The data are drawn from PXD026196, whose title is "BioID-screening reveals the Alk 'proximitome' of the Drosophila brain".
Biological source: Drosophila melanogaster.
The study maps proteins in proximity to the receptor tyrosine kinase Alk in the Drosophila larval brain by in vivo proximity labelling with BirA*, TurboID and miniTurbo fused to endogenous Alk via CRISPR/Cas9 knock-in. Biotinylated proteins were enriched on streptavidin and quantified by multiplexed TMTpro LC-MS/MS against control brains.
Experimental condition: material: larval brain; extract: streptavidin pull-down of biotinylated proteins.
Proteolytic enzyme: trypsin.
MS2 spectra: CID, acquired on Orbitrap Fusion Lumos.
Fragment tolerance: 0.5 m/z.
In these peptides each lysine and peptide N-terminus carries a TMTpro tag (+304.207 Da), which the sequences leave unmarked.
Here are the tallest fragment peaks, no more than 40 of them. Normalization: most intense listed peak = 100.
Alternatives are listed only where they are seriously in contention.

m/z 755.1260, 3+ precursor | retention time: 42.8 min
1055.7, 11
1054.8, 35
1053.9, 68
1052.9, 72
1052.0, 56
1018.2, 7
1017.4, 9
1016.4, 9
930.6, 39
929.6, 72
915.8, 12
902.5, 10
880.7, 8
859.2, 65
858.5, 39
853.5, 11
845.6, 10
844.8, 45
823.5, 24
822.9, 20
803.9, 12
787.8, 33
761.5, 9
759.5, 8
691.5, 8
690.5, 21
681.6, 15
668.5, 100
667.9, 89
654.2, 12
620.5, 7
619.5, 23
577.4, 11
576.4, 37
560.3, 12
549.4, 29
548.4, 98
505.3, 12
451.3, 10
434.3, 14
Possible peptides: {"EAAPSAAKPAAAAPK": "confident"}
PTMs: only the fixed ones
Calculated mass: 2262.3518 Da
Matched intensity: 55%
Cleavages seen: 10 of 14
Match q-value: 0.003
Source protein: IP17216p (RpL23a, A1A6X4)
Position in protein: 25-39
Precursor neutral mass: 2262.356 Da
Residues whose order the peaks leave open: P4-A7, P9-A10
Annotation: 451.3 (y1 +K), 548.4 (y2 +P), 619.5 (y3 +A), 690.5 (y4 +A), 761.5 (y5 +A), 929.6 (y7 +PA), 681.6 (y8(2+) +K), 844.8 (y12(2+)), 915.8 (y14(2+) +AA), 434.3 (b1 +E), 505.3 (b2 +A), 576.4 (b3 +A), 902.5 (b7), 667.9 (b8(2+) +K), 787.8 (b11(2+) +PAA), 822.9 (b12(2+) +A), 858.5 (b13(2+) +A), 549.4 (y2 iso1), 577.4 (b3 iso1), 620.5 (y3 iso1), 691.5 (y4 iso1), 930.6 (y7 iso1)